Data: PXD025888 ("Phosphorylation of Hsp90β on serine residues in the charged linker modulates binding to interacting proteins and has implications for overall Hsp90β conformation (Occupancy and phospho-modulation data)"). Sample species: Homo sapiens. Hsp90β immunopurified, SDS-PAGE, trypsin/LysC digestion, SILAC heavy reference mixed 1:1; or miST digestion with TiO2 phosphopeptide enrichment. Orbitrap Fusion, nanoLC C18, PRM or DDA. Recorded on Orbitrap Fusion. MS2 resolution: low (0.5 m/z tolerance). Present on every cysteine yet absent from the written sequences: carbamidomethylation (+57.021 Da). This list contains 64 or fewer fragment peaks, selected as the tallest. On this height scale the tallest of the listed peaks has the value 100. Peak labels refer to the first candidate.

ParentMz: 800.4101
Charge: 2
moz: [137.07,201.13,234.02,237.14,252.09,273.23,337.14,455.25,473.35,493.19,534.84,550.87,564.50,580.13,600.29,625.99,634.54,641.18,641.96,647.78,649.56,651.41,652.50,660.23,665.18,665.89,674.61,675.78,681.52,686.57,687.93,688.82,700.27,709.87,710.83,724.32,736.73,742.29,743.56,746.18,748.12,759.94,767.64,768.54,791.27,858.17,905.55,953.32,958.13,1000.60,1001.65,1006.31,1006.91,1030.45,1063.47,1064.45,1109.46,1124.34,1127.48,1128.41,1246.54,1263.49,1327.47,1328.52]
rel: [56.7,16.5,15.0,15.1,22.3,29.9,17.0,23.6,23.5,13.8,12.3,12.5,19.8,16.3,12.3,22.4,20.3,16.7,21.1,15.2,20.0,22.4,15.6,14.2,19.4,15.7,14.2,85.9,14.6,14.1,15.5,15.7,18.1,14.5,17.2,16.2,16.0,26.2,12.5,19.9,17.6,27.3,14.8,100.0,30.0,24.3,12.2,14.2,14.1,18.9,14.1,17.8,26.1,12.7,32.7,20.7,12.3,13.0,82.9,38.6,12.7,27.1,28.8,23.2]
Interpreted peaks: no assignments
Ranked matches: not identified
Neutral mass: 1598.806 Da